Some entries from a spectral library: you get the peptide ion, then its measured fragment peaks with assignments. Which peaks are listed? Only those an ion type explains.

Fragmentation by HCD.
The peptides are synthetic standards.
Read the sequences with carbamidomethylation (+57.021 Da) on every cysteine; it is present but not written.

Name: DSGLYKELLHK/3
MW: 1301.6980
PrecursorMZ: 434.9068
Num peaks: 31
110.071 48 H immonium
129.102 85 y1-H2O+
130.086 27 y1-NH3+
136.076 80 Y immonium
143.118 31 internal-GL-CO
147.113 46 y1+
171.113 12 internal-GL
175.071 100 a2+
185.056 17 b2-H2O+
199.180 24 internal-LL-CO
203.066 22 b2+
227.176 8 internal-LL
242.077 18 b3-H2O+
251.150 17 internal-LH
258.145 10 internal-KE
266.161 29 y2-H2O+
284.172 38 y2+
292.164 21 internal-YK
364.236 8 internal-LLH
384.244 11 y6++
397.257 22 y3+
465.773 39 y7++
510.339 17 y4+
522.319 13 y8++
541.820 14 y9-H2O++
550.827 60 y9++
594.343 24 y10++
621.371 26 y5-H2O+
639.382 48 y5+
767.477 36 y6+
930.538 21 y7+
How sure: high

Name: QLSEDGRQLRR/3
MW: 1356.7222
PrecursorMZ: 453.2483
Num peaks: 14
175.119 2 y1+
214.155 3 a2+
384.735 1 y6-NH3++
393.247 7 y6++
447.246 39 precursor-H2O+++
447.574 100 precursor-NH3+++
450.760 2 y7++
549.793 7 y9-H2O++
555.241 2 b5-H2O+
558.798 11 y9++
583.308 1 b10-H2O++
583.806 1 b10-NH3++
606.334 1 y10-H2O++
615.339 2 y10++
How sure: high

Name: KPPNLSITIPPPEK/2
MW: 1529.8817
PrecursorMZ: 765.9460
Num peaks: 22
129.102 9 y1-H2O+
147.112 6 y1+
226.154 8 b2+
373.207 8 y3+
421.207 4 internal-PPPE
470.260 16 y4+
567.312 79 y5+
653.375 5 y12++
701.898 100 y13++
750.443 3 b7+
756.947 17 precursor-H2O++
757.440 19 precursor-NH3++
781.439 4 y7+
851.500 3 b8+
946.569 5 b9-H2O+
964.578 56 b9+
981.562 5 y9+
1061.630 6 b10+
1158.693 3 b11+
1305.739 20 y12+
1384.779 4 b13+
1402.786 5 y13+
How sure: high

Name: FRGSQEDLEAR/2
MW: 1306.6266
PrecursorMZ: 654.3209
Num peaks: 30
112.087 3 R-NH3 immonium
120.081 16 F immonium
158.092 8 y1-NH3+
175.119 35 y1+
229.130 12 y2-NH3+
246.156 100 y2+
287.150 26 b2-NH3+
304.176 14 b2+
375.197 5 y3+
410.682 6 b7++
488.283 63 y4+
572.273 11 y10-NH3++
576.290 3 b5+
580.784 4 y10++
603.309 12 y5+
645.317 21 precursor-H2O++
645.813 32 precursor-NH3++
705.333 9 b6+
732.355 7 y6+
803.339 3 b7-NH3+
820.360 78 b7+
843.381 3 y7-NH3+
860.420 6 y7+
933.444 12 b8+
947.435 5 y8+
1004.465 45 y9+
1034.493 14 a9+
1062.486 62 b9+
1133.520 12 b10+
1143.541 4 y10-NH3+
How sure: high